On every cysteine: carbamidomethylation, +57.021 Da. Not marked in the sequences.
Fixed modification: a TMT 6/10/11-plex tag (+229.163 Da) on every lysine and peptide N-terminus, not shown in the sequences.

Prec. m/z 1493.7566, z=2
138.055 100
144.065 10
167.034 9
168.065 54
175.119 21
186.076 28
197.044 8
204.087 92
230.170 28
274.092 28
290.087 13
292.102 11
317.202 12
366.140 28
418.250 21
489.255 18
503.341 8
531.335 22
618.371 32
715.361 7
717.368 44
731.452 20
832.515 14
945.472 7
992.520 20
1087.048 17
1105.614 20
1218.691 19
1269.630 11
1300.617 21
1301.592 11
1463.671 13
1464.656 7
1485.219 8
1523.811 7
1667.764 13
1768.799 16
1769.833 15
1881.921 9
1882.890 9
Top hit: STLSLTCLITGFYPEEIDVEWQR [0.99]
Modified residues: only the fixed ones
Calculated monoisotopic mass: 2985.4997 Da
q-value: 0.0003
Measured neutral mass: 2985.499 Da
Identified fragments:
175.119,y(1)
230.170,cleaved tag
317.202,b(1)
418.250,b(2)
489.255,y(3)
503.341,a(3)
531.335,b(3)
618.371,b(4)
717.368,y(5)
731.452,b(5)
945.472,y(7)
992.520,b(7)
1105.614,b(8)
1218.691,b(9)
1300.617,y(10)
1463.671,y(11)
1485.219,precursor-NH3^2+
1523.811,b(12)
1667.764,y(13)
1768.799,y(14)
1881.921,y(15)

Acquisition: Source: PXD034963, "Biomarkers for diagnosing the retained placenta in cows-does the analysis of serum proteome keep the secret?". Derived from Bos taurus. Conditions of this sample: material: serum; time: 12-24 h after calving; mixed groups: retained placenta and physiologic puerperium samples plus pooled internal standard. Enzyme used for proteolysis: trypsin. The mass spectrometer used for acquisition was Q Exactive.